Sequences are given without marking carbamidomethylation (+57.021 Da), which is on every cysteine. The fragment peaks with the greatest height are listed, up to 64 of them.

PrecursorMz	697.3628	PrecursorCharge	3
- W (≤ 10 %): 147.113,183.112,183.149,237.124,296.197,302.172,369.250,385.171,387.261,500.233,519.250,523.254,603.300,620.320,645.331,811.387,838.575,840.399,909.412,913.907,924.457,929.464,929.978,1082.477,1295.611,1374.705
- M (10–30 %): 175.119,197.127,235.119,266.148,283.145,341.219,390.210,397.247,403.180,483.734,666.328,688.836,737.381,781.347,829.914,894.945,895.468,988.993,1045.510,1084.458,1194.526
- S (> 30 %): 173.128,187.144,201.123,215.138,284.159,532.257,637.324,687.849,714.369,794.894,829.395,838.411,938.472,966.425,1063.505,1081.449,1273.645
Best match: ITSISDVTPIPHN(deam)GCRPPK
Conf.: confident, 99%
Other contenders: none
Mods: deamidation on N13
Formula: C90H148N26O29S
Theoretical neutral mass: 2089.0626 Da
Intensity explained: 70%
Bond coverage: 14 of 18
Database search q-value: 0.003
Protein match: Small ribosomal subunit protein uS11 (rpsK, A0A944M9P0)
Position in protein: 107-125
Residues whose order the peaks leave open: P9-I10, G14-R16
Peak labels: [(147.11, "y1"), (341.22, "y3"), (714.37, "y6"), (829.40, "y7"), (483.73, "y8²⁺"), (1063.51, "y9"), (532.26, "y9²⁺"), (1273.65, "y11"), (637.32, "y11²⁺"), (1374.71, "y12"), (687.85, "y12²⁺"), (737.38, "y13²⁺"), (794.89, "y14²⁺"), (838.41, "y15²⁺"), (894.95, "y16²⁺"), (938.47, "y17²⁺"), (988.99, "y18²⁺"), (215.14, "b2"), (302.17, "b3"), (929.46, "y17-H2O²⁺"), (197.13, "b2-H2O"), (284.16, "b3-H2O"), (397.25, "b4-H2O"), (187.14, "a2"), (173.13, "internal SI-CO"), (183.11, "internal SI-H2O"), (201.12, "internal SI"), (235.12, "internal PH"), (403.18, "internal SISD")]

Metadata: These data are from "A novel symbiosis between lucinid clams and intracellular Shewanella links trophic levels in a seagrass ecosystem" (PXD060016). Conditions of this sample: organism: Loripes orbiculatus with symbionts (Candidatus Thiodiazotropha taylori, Shewanella sp.); material: gill tissue; setting: intertidal seagrass sediment. The peptides come from proteins digested with trypsin. Recorded with HCD fragmentation (instrument: Q Exactive HF).